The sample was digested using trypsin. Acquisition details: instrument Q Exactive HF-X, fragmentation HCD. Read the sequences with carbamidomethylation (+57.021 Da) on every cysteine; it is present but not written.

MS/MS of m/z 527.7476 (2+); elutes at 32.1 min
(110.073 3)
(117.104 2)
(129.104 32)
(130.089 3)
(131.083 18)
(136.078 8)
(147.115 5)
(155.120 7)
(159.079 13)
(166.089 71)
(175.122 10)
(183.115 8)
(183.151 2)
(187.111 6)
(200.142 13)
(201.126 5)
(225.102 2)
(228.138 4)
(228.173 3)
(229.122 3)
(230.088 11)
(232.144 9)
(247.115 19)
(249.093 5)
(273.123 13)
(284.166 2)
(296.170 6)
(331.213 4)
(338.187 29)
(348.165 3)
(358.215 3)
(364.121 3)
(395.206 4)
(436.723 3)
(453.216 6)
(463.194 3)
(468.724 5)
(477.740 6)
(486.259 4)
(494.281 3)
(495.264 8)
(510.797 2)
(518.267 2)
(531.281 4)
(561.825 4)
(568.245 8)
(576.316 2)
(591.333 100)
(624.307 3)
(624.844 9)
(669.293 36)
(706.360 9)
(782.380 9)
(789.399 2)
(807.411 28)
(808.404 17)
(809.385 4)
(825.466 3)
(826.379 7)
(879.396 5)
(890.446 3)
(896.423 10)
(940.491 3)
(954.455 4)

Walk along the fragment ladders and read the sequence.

Precursor m/z 527.7476, charge 2+, neutral mass 1053.481 Da.

y series | from C-terminus | start H2O + H+ (19.018):
y1 175.122: +156.104 = R
y2 338.187: +163.065 = Y
y3 453.216: +115.029 = D
y4 568.245: +115.029 = D
y5 669.293: +101.048 = T
y6 782.380: +113.087 = L/I
y7 896.423: +114.043 = N
Last y -> MH+ (whole peptide): 158.06 = a gap consistent with A + S, or G + T

b ladder, read from the N-terminal end, beginning with a proton (1.007):
b2 159.079: +158.072 = a gap consistent with A + S, or G + T
b3 273.123: +114.044 = N

Putting the steps together: [gap 158.072]NLTDDYR. This is not a full sequence. L is written for L/I.

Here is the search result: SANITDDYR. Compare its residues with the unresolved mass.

Gap 158.072 -> SA (158.069)
Total: 1053.473 Da calculated, 1053.481 Da from the precursor.

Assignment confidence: 0.90
Peak labels:
669.29	y5
338.19	y2
131.08	a2
273.12	b3
159.08	b2
896.42	y7
175.12	y1
782.38	y6
136.08	imm Y
568.25	y4
453.22	y3
879.40	y7-17
Probable second peptide in the scan: VM[+15.9949]TDPYVGR, 2+, precursor 527.26. Ions: y2 232.14, b2 247.12, y3 331.21, b3 348.17, b4 463.19, y4 494.28, y5 591.33, y6 706.36, y7 807.41, y8 954.46